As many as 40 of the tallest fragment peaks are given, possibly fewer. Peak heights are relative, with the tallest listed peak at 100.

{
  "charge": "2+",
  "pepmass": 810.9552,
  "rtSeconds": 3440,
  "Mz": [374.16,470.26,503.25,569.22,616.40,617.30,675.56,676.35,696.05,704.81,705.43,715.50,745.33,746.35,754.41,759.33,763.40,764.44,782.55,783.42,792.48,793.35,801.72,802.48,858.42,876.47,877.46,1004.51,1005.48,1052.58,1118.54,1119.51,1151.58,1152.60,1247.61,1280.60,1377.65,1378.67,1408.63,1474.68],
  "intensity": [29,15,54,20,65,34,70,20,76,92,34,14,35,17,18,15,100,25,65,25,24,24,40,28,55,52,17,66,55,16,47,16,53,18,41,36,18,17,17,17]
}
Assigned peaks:
| m/z | ion |
|---|---|
| 374.16 | y3 |
| 503.25 | y4 |
| 616.40 | y5 |
| 763.40 | y6 |
| 876.47 | y7 |
| 1004.51 | y8 |
| 1151.58 | y9 |
| 1280.60 | y10 |
| 1408.63 | y11 |
| 704.81 | y11^2 |
| 754.41 | y12^2 |
| 470.26 | b4 |
| 745.33 | b6 |
| 858.42 | b7 |
| 1118.54 | b9 |
| 1247.61 | b10 |
| 1474.68 | b12 |
| 801.72 | precursor-18^2 |
| 764.44 | y6 iso1 |
| 877.46 | y7 iso1 |
| 1119.51 | b9 iso1 |
| 1152.60 | y9 iso1 |
Candidate: LVQEFQIFLENLK (prob. 99%)
Modifications: none
Molecular formula: C77H121N17O21
Precursor error: +2.2 ppm
Share of listed intensity explained: 61%
Cleavages seen: 11 of 12
Termini: one end was not made by the enzyme
Stretches of unproven order: N11-L12

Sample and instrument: Experimental condition: run type: standard; material: synthetic tryptic peptide pool. Mass spectrometer: Orbitrap Fusion ETD. Fragmentation method: CID. Low-resolution MS/MS; allow 0.5 m/z on fragment masses. Origin: chemical peptide synthesis.